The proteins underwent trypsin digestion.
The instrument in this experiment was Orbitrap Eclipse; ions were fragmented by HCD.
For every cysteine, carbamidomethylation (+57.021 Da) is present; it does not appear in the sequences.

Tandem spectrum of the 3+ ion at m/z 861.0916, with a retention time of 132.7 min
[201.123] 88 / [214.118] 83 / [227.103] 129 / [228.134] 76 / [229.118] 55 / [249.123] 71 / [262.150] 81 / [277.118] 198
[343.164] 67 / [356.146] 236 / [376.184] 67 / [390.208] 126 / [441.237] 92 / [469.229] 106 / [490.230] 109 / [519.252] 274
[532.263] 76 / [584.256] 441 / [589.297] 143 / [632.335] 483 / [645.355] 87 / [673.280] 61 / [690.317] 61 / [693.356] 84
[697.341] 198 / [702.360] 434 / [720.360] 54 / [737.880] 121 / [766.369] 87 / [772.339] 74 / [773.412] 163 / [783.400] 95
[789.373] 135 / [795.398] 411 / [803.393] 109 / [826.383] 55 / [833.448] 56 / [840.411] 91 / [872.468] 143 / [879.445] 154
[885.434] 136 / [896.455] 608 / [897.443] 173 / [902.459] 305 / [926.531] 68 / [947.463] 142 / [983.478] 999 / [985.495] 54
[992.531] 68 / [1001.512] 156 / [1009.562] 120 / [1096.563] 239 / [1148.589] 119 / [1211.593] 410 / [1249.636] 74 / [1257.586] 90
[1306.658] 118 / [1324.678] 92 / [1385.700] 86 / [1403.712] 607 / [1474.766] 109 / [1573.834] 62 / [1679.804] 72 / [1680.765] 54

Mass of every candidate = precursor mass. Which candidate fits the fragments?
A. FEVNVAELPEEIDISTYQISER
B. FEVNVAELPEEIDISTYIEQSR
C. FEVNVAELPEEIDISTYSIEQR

B, which is FEVNVAELPEEIDISTYIEQSR.

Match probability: 0.99
Annotation: 262.150: y2; 390.208: y3; 519.252: y4; 632.335: y5; 795.398: y6; 896.455: y7; 983.478: y8; 1096.563: y9; 1211.593: y10; 1324.678: y11; 1679.804: y14; 840.411: y14(2+); 277.118: b2; 376.184: b3; 490.230: b4; 589.297: b5; 789.373: b7; 902.459: b8; 1257.586: b11; 1306.658: y11-H2O; 772.339: b7-NH3; 885.434: b8-NH3; 249.123: a2; 201.123: IS internal; 214.118: VN internal; 227.103: PE internal; 229.118: EV internal; 343.164: EVN internal; 356.146: PEE internal; 469.229: ELPE internal; 584.256: PEEID internal; 697.341: PEEIDI internal
Looks chimeric with: INNVIDNLIVAPGTFEVQIEEVR/3 at m/z 861.46, with 228.134: b2; 645.355: y5; 773.412: y6; 783.400: b7; 1009.562: b9; 1148.589: y9; 1249.636: y10; 1403.712: y12